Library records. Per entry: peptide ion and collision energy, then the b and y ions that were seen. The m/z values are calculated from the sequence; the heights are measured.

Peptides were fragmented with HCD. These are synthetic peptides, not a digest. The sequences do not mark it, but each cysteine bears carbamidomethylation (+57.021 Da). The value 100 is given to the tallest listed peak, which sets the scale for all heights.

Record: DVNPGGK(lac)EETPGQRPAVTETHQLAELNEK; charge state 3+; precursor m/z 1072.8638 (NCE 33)
147.1128  22% = y1+
215.1026  89% = b2+
329.1456  42% = b3+
390.1983  52% = y3+
503.2824  43% = y4+
632.3250  27% = y5+
703.3621  41% = y6+
740.3574  18% = b7+
816.4462  25% = y7+
1059.5505  100% = y19++
1110.0743  44% = y20++
1174.5957  45% = y21++
1239.1169  32% = y22++
1367.6858  38% = y24++
1396.1965  46% = y25++
1444.7229  92% = y26++

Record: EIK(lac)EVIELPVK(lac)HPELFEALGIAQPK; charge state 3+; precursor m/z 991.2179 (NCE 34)
147.1128  16% = y1+
243.1339  29% = b2+
244.1656  100% = y2+
372.2242  10% = y3+
443.2500  52% = b3+
443.2613  52% = y4+
556.3453  7% = y5+
572.2926  19% = b4+
613.3668  21% = y6+
671.3610  16% = b5+
726.4509  10% = y7+
775.4223  11% = y14++
784.4451  5% = b6+
797.4880  10% = y8+
875.4803  10% = y15++
913.4877  4% = b7+
926.5306  7% = y9+
973.5410  39% = y17++
1023.5615  4% = b16++
1030.0830  13% = y18++
1073.5990  8% = y10+
1094.6042  11% = y19++
1151.1462  19% = y20++
1186.6830  8% = y11+
1200.6805  8% = y21++
1265.1962  3% = b21++
1265.2018  3% = y22++
1315.7256  8% = y12+
1412.7784  94% = y13+
1549.8373  28% = y14+
1749.9534  6% = y15+
1849.0219  3% = y16+
1946.0746  10% = y17+

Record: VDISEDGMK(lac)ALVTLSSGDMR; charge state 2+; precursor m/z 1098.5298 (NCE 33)
175.1190  36% = y1+
215.1026  15% = b2+
306.1594  100% = y2+
328.1867  11% = b3+
415.2187  5% = b4+
478.2079  5% = y4+
544.2613  6% = b5+
565.2399  22% = y5+
652.2719  50% = y6+
765.3560  22% = y7+
847.3502  5% = b8+
866.4036  99% = y8+
965.4720  69% = y9+
1078.5562  58% = y10+
1149.5933  80% = y11+
1349.7094  48% = y12+
1480.7498  12% = y13+
1537.7712  25% = y14+
1652.7982  14% = y15+
1781.8408  7% = y16+